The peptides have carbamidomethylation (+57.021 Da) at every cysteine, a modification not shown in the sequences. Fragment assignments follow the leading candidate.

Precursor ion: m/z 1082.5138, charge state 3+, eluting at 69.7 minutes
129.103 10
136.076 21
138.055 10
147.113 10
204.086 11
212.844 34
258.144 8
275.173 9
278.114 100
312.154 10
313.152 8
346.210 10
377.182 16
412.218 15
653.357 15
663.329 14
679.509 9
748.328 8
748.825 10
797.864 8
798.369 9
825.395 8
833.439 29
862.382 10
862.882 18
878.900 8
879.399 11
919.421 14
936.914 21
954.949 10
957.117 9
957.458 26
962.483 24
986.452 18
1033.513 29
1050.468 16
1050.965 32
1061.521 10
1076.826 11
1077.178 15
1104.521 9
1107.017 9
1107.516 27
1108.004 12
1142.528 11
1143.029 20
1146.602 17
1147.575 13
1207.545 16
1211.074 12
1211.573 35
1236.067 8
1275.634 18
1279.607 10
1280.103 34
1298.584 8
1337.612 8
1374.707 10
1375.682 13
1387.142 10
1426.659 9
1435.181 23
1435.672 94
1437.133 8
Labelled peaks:
- 147.11: y(1)
- 275.17: y(2)
- 346.21: y(3)
- 663.33: y(6)
- 833.44: y(8)
- 962.48: y(9)
- 1033.51: y(10)
- 1146.60: y(11)
- 1275.63: y(12)
- 1374.71: y(13)
- 1211.07: y(22)++
- 1279.61: y(23)++
- 1435.18: y(26)++
- 957.12: y(26)+++
- 278.11: b(2)
- 377.18: b(3)
- 825.40: b(7)
- 878.90: b(15)++
- 1050.47: b(18)++
- 1107.02: b(19)++
- 1142.53: b(20)++
- 129.10: y(1)-H2O
- 258.14: y(2)-NH3
- 919.42: y(17)-NH3++
- 1426.66: y(26)-NH3++
- 1061.52: b(9)-NH3
- 1076.83: precursor-NH3+++
- 312.15: int(PVD)
- 136.08: Y immonium
- 879.40: b(15)++ M+1
- 957.46: y(26)+++ M+1
- 1050.97: b(18)++ M+1
- 1143.03: b(20)++ M+1
Rank 1: YNVPVDHPRPESYSDDVELAEGLSTEAQK (prob. 99%)
Calculated monoisotopic mass: 3244.5160 Da | Intensity explained: 52% | Protein's organism: Danio rerio | Neutral mass: 3244.520 Da

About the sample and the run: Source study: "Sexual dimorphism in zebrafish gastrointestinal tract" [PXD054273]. Sample from Danio rerio. Experimental condition: material: gastrointestinal tract. Protein digestion was performed with trypsin. Data were collected with HCD fragmentation on Q Exactive HF.